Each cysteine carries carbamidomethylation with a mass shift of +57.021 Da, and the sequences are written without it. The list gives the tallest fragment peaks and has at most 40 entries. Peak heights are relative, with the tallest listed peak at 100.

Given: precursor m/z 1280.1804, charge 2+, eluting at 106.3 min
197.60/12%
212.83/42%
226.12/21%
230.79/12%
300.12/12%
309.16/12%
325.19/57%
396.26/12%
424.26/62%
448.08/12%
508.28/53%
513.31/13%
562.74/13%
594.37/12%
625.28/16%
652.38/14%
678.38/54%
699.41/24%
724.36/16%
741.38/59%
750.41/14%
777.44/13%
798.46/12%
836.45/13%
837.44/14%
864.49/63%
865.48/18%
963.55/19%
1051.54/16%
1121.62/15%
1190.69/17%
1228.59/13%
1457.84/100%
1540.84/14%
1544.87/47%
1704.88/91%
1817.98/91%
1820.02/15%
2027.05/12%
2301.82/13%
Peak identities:
- b3-H2O, 300.12
- int PLN, 325.19
- int PLNV, 424.26
- y4, 508.28
- b6-NH3, 625.28
- y12²⁺, 652.38
- y6, 678.38
- b7-NH3, 724.36
- b7, 741.38
- y7, 777.44
- b8-H2O, 836.45
- b8-NH3, 837.44
- y8, 864.49
- y9, 963.55
- y11, 1190.69
- y14, 1457.84
- y15, 1544.87
- y16, 1704.88
- y17, 1817.98
What it could be:
- DTTPLNVLCSPGIQVVSVGIKDVF selected as M+1, very likely, 90%
Elemental formula: C114H188N28O36S; Bonds covered: 11 of 23; Source protein: Collagen alpha-1(VI) chain (COL6A1, P12109); Species: Homo sapiens; Neutral mass: 2558.346 Da (M+1 peak)

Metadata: Source species: Homo sapiens. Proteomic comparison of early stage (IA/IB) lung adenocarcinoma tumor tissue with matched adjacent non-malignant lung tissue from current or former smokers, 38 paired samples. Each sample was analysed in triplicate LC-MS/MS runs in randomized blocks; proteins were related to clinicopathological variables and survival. Conditions of this sample: material: lung tissue; clinical group: adjacent non-malignant lung tissue; method: nanoLC-MS/MS, Q Exactive Plus, data-dependent, label-free. The fragmentation method was HCD.